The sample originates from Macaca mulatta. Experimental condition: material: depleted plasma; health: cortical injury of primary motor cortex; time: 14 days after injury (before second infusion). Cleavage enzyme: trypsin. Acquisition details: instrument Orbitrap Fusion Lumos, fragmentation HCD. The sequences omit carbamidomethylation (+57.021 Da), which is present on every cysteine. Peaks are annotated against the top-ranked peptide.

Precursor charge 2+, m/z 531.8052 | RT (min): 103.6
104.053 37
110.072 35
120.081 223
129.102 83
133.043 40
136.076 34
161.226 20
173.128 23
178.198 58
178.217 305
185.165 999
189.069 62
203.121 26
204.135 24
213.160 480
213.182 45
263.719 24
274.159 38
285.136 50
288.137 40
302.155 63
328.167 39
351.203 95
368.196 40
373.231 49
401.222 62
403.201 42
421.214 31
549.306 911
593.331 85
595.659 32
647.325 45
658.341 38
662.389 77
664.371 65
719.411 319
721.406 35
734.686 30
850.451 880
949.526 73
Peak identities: 204.135: y(2)+ +GK | 351.203: y(3)+ +F | 549.306: y(5)+ +PT | 662.389: y(6)+ +I | 719.411: y(7)+ +G | 850.451: y(8)+ +M | 949.526: y(9)+ +V | 213.160: b(2)+ +LV | 401.222: b(4)+ +MG | 129.102: y(1)-H2O+ | 185.165: a(2)+ | 189.069: internal-MG | 288.137: internal-VMG | 302.155: internal-MGI | 403.201: internal-PTFG | 104.053: M immonium | 120.081: F immonium
Candidate: LVMGIPTFGK
Certainty: 99%
Could also be: -
Chemical formula: C50H83N11O12S
Theoretical neutral mass: 1061.5943 Da
Precursor mass error: +1.4 ppm
Intensity explained: 79%
Precursor neutral mass: 1061.596 Da